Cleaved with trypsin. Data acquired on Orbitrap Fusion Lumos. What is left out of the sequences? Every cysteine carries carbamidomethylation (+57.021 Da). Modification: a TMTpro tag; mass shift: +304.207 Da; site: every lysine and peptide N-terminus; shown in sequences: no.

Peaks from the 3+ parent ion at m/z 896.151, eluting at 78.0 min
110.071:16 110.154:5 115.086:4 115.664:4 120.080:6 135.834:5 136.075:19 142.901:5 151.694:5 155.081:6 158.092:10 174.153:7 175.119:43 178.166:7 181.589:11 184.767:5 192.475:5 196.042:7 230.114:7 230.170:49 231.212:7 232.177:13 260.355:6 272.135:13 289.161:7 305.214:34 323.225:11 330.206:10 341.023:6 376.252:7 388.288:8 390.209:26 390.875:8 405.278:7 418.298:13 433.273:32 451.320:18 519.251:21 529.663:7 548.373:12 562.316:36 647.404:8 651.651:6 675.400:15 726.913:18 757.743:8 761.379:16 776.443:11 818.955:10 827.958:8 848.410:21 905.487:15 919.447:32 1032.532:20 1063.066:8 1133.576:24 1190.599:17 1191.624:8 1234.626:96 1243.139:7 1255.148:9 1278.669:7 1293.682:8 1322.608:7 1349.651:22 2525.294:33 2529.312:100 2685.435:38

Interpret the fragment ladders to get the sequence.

The precursor at m/z 896.151, charge 3+, has a neutral mass of 2685.431 Da.

For the y series, read from the C-terminus and start from water plus a proton (19.018):
y1 175.119: +156.101 = R
y2 289.161: +114.042 = N
y3 390.209: +101.048 = T
y4 519.251: +129.042 = E
y6 761.379: +242.128 = a mass that would fit E + L/I
y7 848.410: +87.031 = S
y8 919.447: +71.037 = A
y9 1032.532: +113.085 = L/I
y10 1133.576: +101.044 = T
y11 1234.626: +101.050 = T
y12 1349.651: +115.025 = D
MH+ - last y ion: 1336.79 = an open gap

With a proton (1.007) as the starting point, the b ladder from the N-terminus reads:
b1 433.273: +432.266 = Q with the terminal +304.21
b2 562.316: +129.043 = E
b3 675.400: +113.084 = L/I
b4 776.443: +101.043 = T
b5 905.487: +129.044 = E

Joining the ladders at b 905.487 and y 1349.651: 432.31 = K(+304.21)

Reading, N- to C-terminus: QELTEKDTTLAS[gap 242.128]ETNR (unresolved stretches are given as masses). L stands for leucine or isoleucine, which have the same mass.

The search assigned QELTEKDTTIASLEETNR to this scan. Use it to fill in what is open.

LE weighs 242.127, for the gap of 242.128.
The peptide's calculated mass is 2685.432 Da.

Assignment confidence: 99%
Interpreted peaks:
1234.626: y11
175.119: y1
562.316: b2
305.214: cleaved tag
433.273: b1
919.447: y8
390.209: y3
1133.576: y10
1349.651: y12
519.251: y4
848.410: y7
1032.532: y9
726.913: b7++
761.379: y6
675.400: b3
905.487: b5
272.135: y2-NH3
776.443: b4
158.092: y1-NH3
818.955: b9-H2O++
1063.066: y16++
647.404: a3
827.958: b9++
289.161: y2
405.278: a1